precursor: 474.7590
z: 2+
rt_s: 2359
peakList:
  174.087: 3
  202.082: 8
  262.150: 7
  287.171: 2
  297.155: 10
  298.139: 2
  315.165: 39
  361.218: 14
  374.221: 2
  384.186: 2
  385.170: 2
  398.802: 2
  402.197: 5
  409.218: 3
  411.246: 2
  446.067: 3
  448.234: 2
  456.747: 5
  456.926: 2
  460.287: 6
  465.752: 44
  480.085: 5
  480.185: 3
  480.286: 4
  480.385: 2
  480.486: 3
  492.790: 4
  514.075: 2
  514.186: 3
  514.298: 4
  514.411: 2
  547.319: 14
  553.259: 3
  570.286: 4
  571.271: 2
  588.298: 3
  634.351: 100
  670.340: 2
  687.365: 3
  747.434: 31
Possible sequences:
1. NSISSVVSR (99%)
Calculated mass: 947.5036 Da
Precursor mass error: -0.2 ppm
Share of listed intensity explained: 86%
Backbone bonds with an ion: 6 of 8
Source protein: Death-associated protein kinase 1 (DAPK1, P53355)
Protein positions: 1422-1430
Species: Homo sapiens
Measured neutral mass: 947.503 Da
Residues the ladder does not order: N1-S2, S8-R9
Fragment matches: a2 at 174.087; b2 at 202.082; y2 at 262.150; a3 at 287.171; b3-H2O at 297.155; b3-NH3 at 298.139; b3 at 315.165; y3 at 361.218; y7²⁺ at 374.221; b4-H2O at 384.186; b4-NH3 at 385.170; b4 at 402.197; y4 at 460.287; precursor-H2O²⁺ at 465.752; y5 at 547.319; b6-H2O at 570.286; b6-NH3 at 571.271; b6 at 588.298; y6 at 634.351; b7-NH3 at 670.340; b7 at 687.365; y7 at 747.434

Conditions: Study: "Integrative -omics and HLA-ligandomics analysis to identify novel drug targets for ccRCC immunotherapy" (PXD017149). The sample was sourced from Homo sapiens. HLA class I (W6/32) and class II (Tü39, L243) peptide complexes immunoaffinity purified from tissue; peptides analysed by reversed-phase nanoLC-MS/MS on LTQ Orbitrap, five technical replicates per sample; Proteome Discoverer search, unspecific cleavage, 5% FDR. Experimental condition: material: tumor tissue; clinical group: clear cell renal cell carcinoma; extract: HLA class I peptides (W6/32 immunoprecipitation). Measurement was carried out with no protease digestion. Spectra were recorded on LTQ Orbitrap using CID fragmentation.